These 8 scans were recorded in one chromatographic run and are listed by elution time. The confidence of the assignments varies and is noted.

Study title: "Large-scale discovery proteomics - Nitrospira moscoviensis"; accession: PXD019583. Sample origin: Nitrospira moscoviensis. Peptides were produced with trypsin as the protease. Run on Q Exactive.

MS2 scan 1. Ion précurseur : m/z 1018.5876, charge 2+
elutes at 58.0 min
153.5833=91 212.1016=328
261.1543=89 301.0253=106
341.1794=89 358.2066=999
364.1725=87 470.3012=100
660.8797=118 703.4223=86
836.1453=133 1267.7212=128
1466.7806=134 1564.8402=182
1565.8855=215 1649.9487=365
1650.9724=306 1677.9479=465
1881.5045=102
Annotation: y2 +NK 261.1543, y3 +P 358.2066, y11 1267.7212, y13 +AQ 1466.7806, y14 +V 1565.8855, b4 470.3012, b12 2+ 660.8797, b15 +IMI 1677.9479, y3-NH3 341.1794, internal-PN 212.1016
Candidate: VKELVAQPIRDAIMIPNK picked at isotope +1
How sure: 90%

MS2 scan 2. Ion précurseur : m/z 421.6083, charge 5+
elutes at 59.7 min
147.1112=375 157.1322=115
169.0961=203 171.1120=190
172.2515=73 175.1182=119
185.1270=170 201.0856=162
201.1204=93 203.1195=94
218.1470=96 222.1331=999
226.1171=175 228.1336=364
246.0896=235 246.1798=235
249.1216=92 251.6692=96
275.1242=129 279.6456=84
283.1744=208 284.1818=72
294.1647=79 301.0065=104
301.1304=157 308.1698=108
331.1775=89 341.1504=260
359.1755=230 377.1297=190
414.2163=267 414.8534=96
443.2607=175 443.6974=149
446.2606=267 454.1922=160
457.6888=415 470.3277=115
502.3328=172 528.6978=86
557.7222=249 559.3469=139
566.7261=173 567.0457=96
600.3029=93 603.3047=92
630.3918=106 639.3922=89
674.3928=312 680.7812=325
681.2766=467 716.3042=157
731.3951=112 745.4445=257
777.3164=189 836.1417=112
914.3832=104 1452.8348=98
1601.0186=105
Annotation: y1 +K 147.1112, y2 +V 246.1798, y4 +AE 446.2606, y5 +L 559.3469, b2 +RH 294.1647, b6 777.3164, b7 +H 914.3832, b7 2+ 457.6888, b9 2+ +MS 566.7261, b11 2+ +LD 680.7812, b11 3+ 454.1922, b12 2+ +A 716.3042, b9-H2O 2+ 557.7222, b11 2+ isotope 681.2766
Candidate: RHDC[+57.0215]AHHMSLDAILAEVK picked at isotope +1
How sure: 99%

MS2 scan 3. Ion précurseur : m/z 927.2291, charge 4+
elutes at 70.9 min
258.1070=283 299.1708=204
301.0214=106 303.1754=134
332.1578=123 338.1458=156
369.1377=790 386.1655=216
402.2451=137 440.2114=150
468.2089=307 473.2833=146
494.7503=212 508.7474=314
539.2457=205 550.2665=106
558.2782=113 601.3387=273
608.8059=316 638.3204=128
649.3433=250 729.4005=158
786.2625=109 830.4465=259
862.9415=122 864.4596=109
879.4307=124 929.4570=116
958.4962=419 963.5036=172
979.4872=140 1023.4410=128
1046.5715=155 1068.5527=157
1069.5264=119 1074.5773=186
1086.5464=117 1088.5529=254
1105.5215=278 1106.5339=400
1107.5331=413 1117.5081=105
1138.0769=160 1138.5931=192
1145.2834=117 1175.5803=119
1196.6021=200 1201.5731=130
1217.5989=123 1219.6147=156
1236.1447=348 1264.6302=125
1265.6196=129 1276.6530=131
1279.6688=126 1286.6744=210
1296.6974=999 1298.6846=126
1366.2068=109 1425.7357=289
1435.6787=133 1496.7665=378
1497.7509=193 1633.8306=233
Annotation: y2 +QR 303.1754, y3 +V 402.2451, y4 +A 473.2833, y5 +Q 601.3387, y6 +Q 729.4005, y7 +T 830.4465, y8 +Q 958.4962, y9 +Q 1086.5464, y11 +PI 1296.6974, y12 +E 1425.7357, y13 +A 1496.7665, y14 +H 1633.8306, y17 3+ +IAQ 649.3433, y19 2+ +ET 1088.5529, y20 2+ +V 1138.0769, y22 2+ +PV 1236.1447, y23 2+ +T 1286.6744, b2 +QE 258.1070, b3 +Q 386.1655, y9-H2O 1068.5527, y9-NH3 1069.5264, y11-NH3 1279.6688, b3-NH3 369.1377, b4-NH3 468.2089, b5-NH3 539.2457, b6-NH3 638.3204, b8-H2O 879.4307, b9-H2O 2+ 508.7474, b10-H2O 2+ 558.2782, b11-NH3 1217.5989, b11-H2O 2+ 608.8059, b18-H2O 2+ 963.5036, b22-NH3 2+ 1196.6021, internal-QVA 299.1708, internal-HAE 338.1458
Candidate: QEQVAVQNHVTPVVETIAQHAEPIQQTQQAVQR picked at isotope +1
How sure: 95%

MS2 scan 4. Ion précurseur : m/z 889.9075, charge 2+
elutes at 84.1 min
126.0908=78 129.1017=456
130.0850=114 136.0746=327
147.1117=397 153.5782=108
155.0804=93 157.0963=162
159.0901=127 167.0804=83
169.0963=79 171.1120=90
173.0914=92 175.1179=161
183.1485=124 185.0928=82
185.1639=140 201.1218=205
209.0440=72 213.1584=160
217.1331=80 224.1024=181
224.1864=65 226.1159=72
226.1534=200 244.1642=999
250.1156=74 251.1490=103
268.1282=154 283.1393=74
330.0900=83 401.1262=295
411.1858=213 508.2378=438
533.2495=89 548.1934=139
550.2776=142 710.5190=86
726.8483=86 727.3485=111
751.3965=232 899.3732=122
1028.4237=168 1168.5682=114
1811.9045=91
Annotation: y1 +K 147.1117, y2 +P 244.1642, y7 751.3965, b2 +C[+39.9949]W 330.0900, b3 +A 401.1262, b4 +F 548.1934, b7 +LHT 899.3732, b8 +E 1028.4237, y1-H2O 129.1017, y1-NH3 130.0850, y2-H2O 226.1534, internal-PPTD 411.1858, internal-PPPTD 508.2378, immonium W 159.0901
Candidate: C[+39.9949]WAFLHTEPPPTDPK
How sure: 75%
Competing matches: none of these [25%]

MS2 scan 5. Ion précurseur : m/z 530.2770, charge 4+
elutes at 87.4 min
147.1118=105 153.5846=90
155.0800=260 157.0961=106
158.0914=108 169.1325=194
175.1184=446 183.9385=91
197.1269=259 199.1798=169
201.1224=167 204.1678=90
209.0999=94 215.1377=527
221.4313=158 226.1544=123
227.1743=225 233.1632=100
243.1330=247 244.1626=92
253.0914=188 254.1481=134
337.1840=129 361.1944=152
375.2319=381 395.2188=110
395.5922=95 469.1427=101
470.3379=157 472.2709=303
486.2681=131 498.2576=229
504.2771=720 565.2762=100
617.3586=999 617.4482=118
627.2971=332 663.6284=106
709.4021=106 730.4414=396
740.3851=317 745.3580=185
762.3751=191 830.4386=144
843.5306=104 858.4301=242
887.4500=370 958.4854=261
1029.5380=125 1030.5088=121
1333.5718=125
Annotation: y1 +R 175.1184, y2 +W 361.1944, y3 +H 498.2576, y4 +E 627.2971, y5 +L 740.3851, y6 +F 887.4500, y7 +A 958.4854, b2 +IE 243.1330, y1-NH3 158.0914, a2 215.1377, internal-GPV 254.1481
Candidate: IEGPVVHDLQAAFLEHWR picked at isotope +1
How sure: 98%

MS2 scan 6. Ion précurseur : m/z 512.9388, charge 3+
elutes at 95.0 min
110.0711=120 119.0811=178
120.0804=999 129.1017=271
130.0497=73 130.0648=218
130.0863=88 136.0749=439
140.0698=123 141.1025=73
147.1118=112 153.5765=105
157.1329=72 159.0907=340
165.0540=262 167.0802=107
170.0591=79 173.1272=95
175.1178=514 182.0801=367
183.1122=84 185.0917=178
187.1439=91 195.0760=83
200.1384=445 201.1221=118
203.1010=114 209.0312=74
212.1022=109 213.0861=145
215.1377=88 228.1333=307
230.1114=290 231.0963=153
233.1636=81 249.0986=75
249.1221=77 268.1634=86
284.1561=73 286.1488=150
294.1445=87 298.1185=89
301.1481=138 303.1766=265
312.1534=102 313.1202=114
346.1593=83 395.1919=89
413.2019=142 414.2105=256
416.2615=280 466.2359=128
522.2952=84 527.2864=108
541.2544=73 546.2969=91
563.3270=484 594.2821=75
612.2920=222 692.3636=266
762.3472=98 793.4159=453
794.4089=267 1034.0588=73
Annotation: y1 +R 175.1178, y2 +Q 303.1766, y3 +I 416.2615, y4 +F 563.3270, y5 +E 692.3636, y6 +T 793.4159, b2 +ET 231.0963, y2-NH3 286.1488, y4-NH3 546.2969, b2-H2O 213.0861, b3-H2O 312.1534, b4-H2O 413.2019, b5-H2O 541.2544, b6-H2O 612.2920, a2 203.1010, internal-TQA 301.1481, immonium F 120.0804
Candidate: ETVTQALTEFIQR picked at isotope +1
How sure: 99%

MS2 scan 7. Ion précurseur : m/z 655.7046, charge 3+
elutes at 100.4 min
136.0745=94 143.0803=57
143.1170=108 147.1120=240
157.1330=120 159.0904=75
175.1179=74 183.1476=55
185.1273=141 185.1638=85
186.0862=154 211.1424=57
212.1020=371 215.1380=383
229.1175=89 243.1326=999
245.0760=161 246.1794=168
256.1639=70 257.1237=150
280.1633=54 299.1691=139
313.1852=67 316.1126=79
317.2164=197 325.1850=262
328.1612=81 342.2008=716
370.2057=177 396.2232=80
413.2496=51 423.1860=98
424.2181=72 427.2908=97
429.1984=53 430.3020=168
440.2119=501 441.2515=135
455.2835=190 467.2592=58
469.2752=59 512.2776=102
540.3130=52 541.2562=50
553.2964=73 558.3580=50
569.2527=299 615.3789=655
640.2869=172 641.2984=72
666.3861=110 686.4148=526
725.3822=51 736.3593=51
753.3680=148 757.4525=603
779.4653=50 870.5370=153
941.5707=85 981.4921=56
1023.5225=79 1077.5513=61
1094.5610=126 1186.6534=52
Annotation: y1 +K 147.1120, y2 +V 246.1794, y3 +A 317.2164, y4 +L 430.3020, y5 +Q 558.3580, y6 +G 615.3789, y7 +A 686.4148, y8 +A 757.4525, y9 +L 870.5370, y10 +A 941.5707, b2 +LE 243.1326, b3 +V 342.2008, b4 +L 455.2835, b7 +PNL 779.4653, b9 +DE 1023.5225, b10 +A 1094.5610, a2 215.1380, a4 427.2908, internal-AA 143.0803, internal-AL-CO 157.1330, internal-LP-CO 183.1476, internal-AL 185.1273, internal-GQ 186.0862, internal-LP 211.1424, internal-PN 212.1020, internal-EV 229.1175, internal-DE 245.0760, internal-ALA 256.1639, internal-AGQ 257.1237, internal-GQL 299.1691, internal-QLA 313.1852, internal-DEA 316.1126, internal-LPN 325.1850, internal-AAGQ 328.1612, internal-AGQL 370.2057, internal-LDEA 429.1984, internal-PNLD 440.2119, internal-PNLDE 569.2527, internal-PNLDEA 640.2869
Candidate: LEVLPNLDEALAAGQLAVK picked at isotope +1
How sure: 99%

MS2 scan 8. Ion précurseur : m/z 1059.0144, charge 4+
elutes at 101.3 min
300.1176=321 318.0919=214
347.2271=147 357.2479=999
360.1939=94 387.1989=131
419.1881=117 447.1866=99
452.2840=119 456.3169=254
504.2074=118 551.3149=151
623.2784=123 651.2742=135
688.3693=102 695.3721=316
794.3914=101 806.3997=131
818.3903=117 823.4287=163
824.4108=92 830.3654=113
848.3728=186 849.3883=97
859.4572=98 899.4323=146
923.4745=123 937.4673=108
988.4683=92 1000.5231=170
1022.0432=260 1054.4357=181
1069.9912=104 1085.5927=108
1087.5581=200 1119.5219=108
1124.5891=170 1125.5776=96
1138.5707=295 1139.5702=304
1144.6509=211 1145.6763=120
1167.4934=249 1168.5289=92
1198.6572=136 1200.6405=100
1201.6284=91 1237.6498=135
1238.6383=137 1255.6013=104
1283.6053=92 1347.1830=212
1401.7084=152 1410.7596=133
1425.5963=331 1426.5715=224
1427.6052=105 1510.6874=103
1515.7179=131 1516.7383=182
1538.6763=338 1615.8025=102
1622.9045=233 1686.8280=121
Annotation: y3 +PIK 357.2479, y4 +V 456.3169, y10 1144.6509, y12 +HE 1410.7596, y15 2+ +VHA 859.4572, y18 2+ +PID 1022.0432, y24 2+ 1347.1830, b3 +SDD 318.0919, b11 1167.4934, b14 +SGN 1425.5963, b15 +L 1538.6763, a15 1510.6874, internal-PSD 300.1176, internal-PSDF 447.1866, internal-PSDFG 504.2074, internal-PSDFGF 651.2742
Candidate: SDDAGGVWHEISGNLPSDFGFPIDVHAHEPDTIYVVPIK picked at isotope +2
How sure: 90%